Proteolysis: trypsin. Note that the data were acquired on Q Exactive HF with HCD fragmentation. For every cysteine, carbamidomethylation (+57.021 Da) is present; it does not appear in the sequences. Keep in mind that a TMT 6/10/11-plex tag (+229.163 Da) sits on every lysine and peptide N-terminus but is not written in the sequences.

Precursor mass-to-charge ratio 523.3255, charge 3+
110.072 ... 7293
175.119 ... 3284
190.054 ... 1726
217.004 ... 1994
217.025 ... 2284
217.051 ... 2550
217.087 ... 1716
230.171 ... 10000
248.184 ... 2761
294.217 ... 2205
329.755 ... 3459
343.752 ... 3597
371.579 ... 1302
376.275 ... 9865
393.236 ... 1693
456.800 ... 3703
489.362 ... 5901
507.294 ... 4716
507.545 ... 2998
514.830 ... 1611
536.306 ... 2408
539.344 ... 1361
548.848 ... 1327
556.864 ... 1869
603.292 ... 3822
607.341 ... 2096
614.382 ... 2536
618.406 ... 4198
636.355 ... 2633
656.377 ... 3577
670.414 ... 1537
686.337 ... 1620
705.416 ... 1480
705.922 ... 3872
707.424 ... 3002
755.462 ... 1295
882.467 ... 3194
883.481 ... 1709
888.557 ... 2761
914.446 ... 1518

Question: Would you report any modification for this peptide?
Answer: Modifications to report: none.

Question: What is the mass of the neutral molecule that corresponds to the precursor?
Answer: Computed: 1566.955 Da. Method: (m/z − 1.00728) × 3.

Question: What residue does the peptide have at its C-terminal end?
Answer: R, that is, arginine.

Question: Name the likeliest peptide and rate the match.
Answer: KVPEPSPVTR (99%)

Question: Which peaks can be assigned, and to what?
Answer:
y1: 175.119
cleaved tag: 230.171
b1++: 294.217
b2++: 343.752
b4++: 456.800
b6++: 548.848
y6: 656.377
y8: 882.467

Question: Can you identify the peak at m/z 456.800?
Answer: m/z 456.800 is identified as b4++, representing the first 4 residues (KVPE), charge 2+.

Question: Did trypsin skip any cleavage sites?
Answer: No cut occurred after K1, so the count is 1.

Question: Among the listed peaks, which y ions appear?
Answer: y1, y6 and y8.

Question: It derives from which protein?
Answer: Kinesin-like protein KIF21A (Kif21a, D3ZCG2), residues 1236 to 1245 (shared; other genes: 1).